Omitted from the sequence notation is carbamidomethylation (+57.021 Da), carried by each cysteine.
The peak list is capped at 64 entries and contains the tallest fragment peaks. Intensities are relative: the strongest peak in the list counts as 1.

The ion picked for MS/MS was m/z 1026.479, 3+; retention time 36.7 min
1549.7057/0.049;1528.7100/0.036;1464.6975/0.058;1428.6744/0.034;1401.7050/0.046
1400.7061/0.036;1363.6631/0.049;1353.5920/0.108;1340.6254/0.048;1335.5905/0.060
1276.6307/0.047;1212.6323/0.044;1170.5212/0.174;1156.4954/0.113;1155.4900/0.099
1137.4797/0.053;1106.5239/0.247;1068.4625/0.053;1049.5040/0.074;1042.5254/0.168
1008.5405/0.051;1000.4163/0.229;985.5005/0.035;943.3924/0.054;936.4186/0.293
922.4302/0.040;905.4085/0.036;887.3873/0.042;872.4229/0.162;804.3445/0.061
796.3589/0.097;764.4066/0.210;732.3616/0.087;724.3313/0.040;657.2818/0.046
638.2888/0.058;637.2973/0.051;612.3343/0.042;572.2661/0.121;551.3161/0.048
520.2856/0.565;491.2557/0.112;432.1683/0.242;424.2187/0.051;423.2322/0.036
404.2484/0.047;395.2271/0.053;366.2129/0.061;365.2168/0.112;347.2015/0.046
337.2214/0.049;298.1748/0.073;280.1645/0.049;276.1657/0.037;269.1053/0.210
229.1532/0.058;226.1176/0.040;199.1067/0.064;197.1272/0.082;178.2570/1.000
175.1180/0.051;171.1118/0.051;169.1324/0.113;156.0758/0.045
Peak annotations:
- 175.1180: y1 +R
- 276.1657: y2 +T
- 347.2015: y3 +A
- 491.2557: y5 +GS
- 638.2888: y6 +M(ox)
- 796.3589: y8 +SA
- 943.3924: y9 +M(ox)
- 1000.4163: y10 +G
- 1170.5212: y12 +GI
- 1340.6254: y14 +GI
- 1528.7100: y16 +TS
- 269.1053: b2 +MH
- 432.1683: b3 +Y
- 657.2818: b6 +PGA
- 804.3445: b7 +F
- 1068.4625: b9 +TY
- 1155.4900: b10 +S
- 1353.5920: b12 +PT
- 1549.7057: b14 +PV
- 732.3616: y8-CH4SO
- 936.4186: y10-CH4SO
- 1049.5040: y11-CH4SO
- 1106.5239: y12-CH4SO
- 1276.6307: y14-CH4SO
- 1363.6631: y15-CH4SO
- 1464.6975: y29-H2O++
- 887.3873: b8-H2O
- 1137.4797: b10-H2O
- 1335.5905: b12-H2O
- 226.1176: PGA internal
- 280.1645: TPV-H2O internal
- 298.1748: TPV internal
- 395.2271: PTPV internal
- 637.2973: PGAFTY internal
- 1156.4954: b10 isotope
Peptide: MHYPGAFTYSPTPVTSGIGIGM(ox)SAM(ox)GSATR (very high, 99%)
PTMs: oxidation on M22 and oxidation on M25; Chemical formula: C133H205N35O43S3; Calculated mass: 3076.4093 Da; Matched intensity: 48%; Cleavages seen: 18 of 29; Taxon: Homo sapiens

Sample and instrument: Biological source: Homo sapiens. Recorded for this sample: strain: HEK293T expressing RUNX1-Clu-Myc; genotype: overexpression of RUNX1-Clu-Myc; treatment: MG132 then Lanatoside C; dose: MG132 5 µM; time: MG132 1 h, then Lanatoside C 6 h. The sample was digested using trypsin. How were the spectra acquired? On Orbitrap Fusion Lumos, using HCD.